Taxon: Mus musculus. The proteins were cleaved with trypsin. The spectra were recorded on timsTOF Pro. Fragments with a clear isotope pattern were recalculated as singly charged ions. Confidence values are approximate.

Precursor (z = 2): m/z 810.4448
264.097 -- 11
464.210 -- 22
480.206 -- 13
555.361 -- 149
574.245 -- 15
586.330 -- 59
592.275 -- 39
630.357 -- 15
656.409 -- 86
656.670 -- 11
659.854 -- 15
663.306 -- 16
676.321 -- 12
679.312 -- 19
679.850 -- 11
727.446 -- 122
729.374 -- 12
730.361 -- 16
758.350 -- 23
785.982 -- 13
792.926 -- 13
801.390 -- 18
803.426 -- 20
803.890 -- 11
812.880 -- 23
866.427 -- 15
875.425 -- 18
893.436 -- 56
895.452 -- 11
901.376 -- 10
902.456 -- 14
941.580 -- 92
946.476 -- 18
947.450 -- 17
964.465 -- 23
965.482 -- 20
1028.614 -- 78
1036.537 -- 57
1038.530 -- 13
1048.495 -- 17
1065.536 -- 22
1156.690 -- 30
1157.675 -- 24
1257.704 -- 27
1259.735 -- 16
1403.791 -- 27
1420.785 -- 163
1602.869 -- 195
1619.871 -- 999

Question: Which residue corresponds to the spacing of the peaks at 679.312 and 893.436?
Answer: They sit 214.124 apart, and that matches lysine (K) with hydroxyisobutyrylation (residue mass 214.132).

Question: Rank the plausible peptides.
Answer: AQYTQSK[hydroxyisobutyryl]ATPLAVR
Conf.: fairly confident

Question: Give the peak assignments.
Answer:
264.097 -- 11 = ?
464.210 -- 22 = b(4)
480.206 -- 13 = internal YTQS
555.361 -- 149 = y(5)
574.245 -- 15 = ?
586.330 -- 59 = ?
592.275 -- 39 = b(5)
630.357 -- 15 = ?
656.409 -- 86 = y(6)
656.670 -- 11 = ?
659.854 -- 15 = ?
663.306 -- 16 = ?
676.321 -- 12 = ?
679.312 -- 19 = b(6)
679.850 -- 11 = ?
727.446 -- 122 = y(7)
729.374 -- 12 = ?
730.361 -- 16 = ?
758.350 -- 23 = ?
785.982 -- 13 = ?
792.926 -- 13 = ?
801.390 -- 18 = ?
803.426 -- 20 = ?
803.890 -- 11 = ?
812.880 -- 23 = ?
866.427 -- 15 = ?
875.425 -- 18 = b(7)-H2O
893.436 -- 56 = b(7)
895.452 -- 11 = ?
901.376 -- 10 = ?
902.456 -- 14 = ?
941.580 -- 92 = y(8)
946.476 -- 18 = b(8)-H2O
947.450 -- 17 = b(8)-NH3
964.465 -- 23 = b(8)
965.482 -- 20 = ?
1028.614 -- 78 = y(9)
1036.537 -- 57 = ?
1038.530 -- 13 = ?
1048.495 -- 17 = b(9)-NH3
1065.536 -- 22 = b(9)
1156.690 -- 30 = y(10)
1157.675 -- 24 = ?
1257.704 -- 27 = y(11)
1259.735 -- 16 = ?
1403.791 -- 27 = ?
1420.785 -- 163 = y(12)
1602.869 -- 195 = ?
1619.871 -- 999 = p

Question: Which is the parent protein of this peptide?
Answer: Unconventional myosin-VIIb (Myo7b, Q99MZ6), residues 1377 to 1390.

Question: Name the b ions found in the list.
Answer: b4, b5, b6, b7, b8 and b9.

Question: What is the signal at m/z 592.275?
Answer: You are looking at b(5) at m/z 592.275, which corresponds to the first 5 residues (AQYTQ), charge 1+.

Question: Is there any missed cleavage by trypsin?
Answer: None were missed.